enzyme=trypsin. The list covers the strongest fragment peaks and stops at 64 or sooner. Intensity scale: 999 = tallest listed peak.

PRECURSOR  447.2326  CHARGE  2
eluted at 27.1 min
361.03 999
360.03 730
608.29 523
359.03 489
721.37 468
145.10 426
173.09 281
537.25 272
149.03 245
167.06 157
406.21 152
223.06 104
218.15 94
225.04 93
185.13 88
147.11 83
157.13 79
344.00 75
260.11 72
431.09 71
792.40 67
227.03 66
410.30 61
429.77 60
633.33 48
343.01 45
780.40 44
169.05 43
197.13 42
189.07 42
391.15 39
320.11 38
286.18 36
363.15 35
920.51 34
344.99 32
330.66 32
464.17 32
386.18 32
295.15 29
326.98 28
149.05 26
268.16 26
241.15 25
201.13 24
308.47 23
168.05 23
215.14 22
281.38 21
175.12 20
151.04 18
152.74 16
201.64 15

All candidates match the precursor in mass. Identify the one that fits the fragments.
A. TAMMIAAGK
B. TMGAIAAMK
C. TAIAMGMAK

Choice C (TAIAMGMAK).

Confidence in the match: 0.99
Assigned peaks: 145.10 = a2, 147.11 = y1, 173.09 = b2, 218.15 = y2, 260.11 = internal AMG, 268.16 = b3-H2O, 286.18 = b3, 320.11 = internal MGM, 406.21 = y4, 537.25 = y5, 608.29 = y6, 721.37 = y7, 792.40 = y8